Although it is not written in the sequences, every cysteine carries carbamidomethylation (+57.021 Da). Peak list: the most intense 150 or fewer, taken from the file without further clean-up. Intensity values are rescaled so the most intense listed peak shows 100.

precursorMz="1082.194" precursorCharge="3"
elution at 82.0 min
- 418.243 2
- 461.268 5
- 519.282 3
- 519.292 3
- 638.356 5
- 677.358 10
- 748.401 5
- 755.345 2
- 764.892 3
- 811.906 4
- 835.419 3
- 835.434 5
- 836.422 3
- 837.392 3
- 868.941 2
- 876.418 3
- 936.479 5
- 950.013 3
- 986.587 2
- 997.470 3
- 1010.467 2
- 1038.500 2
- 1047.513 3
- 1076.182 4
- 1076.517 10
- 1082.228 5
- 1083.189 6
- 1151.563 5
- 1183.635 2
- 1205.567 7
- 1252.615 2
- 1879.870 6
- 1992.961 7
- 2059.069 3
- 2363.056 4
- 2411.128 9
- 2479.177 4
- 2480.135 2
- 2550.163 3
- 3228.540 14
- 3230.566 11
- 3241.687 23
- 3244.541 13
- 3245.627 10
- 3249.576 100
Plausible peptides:
- (pyro)-QQASSAGHISNTMNVIQEITSQTSAGTTATAR (high)
Modified residues: cyclisation to pyroglutamate on the N-terminus
Formula: C131H218N42O52S
Cleavages seen: 11 of 31
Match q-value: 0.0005
Neutral mass: 3243.560 Da
Residues the ladder does not order: Q1-V15, Q17-E18, S21-Q22, G26-T27, A29-R32
Assigned peaks: 418.24 [y4] | 519.29 [y5] | 677.36 [y7] | 748.40 [y8] | 835.43 [y9] | 936.48 [y10] | 1151.56 [y12] | 1252.62 [y13] | 811.91 [y16²⁺] | 755.35 [b15²⁺] | 1879.87 [b18] | 1992.96 [b19] | 1047.51 [b20²⁺] | 1205.57 [b23²⁺] | 1038.50 [b20-H2O²⁺] | 2479.18 [b24-H2O] | 2480.14 [b24-NH3] | 2550.16 [b25-H2O] | 1076.18 [parent-H2O³⁺] | 1076.52 [parent-NH3³⁺]

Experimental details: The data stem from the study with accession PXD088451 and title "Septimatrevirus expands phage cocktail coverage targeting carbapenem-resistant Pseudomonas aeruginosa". Peptides were produced with trypsin as the protease. Acquisition was done on timsTOF HT.